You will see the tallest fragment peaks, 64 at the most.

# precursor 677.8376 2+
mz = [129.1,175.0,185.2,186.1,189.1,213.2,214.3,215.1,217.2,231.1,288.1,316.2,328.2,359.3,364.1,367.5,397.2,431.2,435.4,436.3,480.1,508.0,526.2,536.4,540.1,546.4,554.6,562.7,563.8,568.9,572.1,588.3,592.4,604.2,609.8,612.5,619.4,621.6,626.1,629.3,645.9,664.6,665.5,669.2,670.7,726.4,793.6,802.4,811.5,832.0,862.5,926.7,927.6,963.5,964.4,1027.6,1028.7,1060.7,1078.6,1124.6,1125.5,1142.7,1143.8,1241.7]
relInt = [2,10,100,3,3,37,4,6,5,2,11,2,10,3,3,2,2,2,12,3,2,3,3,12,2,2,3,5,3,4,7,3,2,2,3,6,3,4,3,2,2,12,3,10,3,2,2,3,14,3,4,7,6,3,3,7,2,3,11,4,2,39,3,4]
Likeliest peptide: LVDTDM(ox)QTFIR 0.99
PTMs: oxidation on M6 | Molecular formula: C58H95N15O20S | Monoisotopic mass: 1353.6599 Da | Bonds covered: 10 of 10 | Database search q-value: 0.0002 | From protein: 30S ribosomal protein S1 (rpsA, A0A1S1P200) | Position in protein: 479-489 | Observed mass: 1353.661 Da | Residues the ladder does not order: none
Peak labels: 185.2 a2+; 1142.7 y9+; 213.2 b2+; 811.5 y6+; 664.6 y5+; 536.4 y4+; 435.4 y3+; 288.1 y2+; 175.0 y1+; 328.2 b3+; 669.2 parent-H2O++; 926.7 y7+; 1027.6 y8+; 621.6 y10++; 1124.6 y9-H2O+; 1241.7 y10+; 436.3 y3+ 13C; 802.4 b7-NH3+; 1143.8 y9+ 13C; 526.2 b5-H2O+; 665.5 y5+ 13C; 793.6 y6-H2O+; 1028.7 y8+ 13C; 1125.5 y9-H2O+ 13C

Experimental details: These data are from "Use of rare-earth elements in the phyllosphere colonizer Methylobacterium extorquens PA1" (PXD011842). Organism of origin: Methylorubrum extorquens PA1. The sample: strain: PA1; material: bacterial cells. Proteolytic enzyme: trypsin. Fragment spectra were generated by HCD and measured on Orbitrap Fusion. MS2 resolution: low (0.5 m/z tolerance).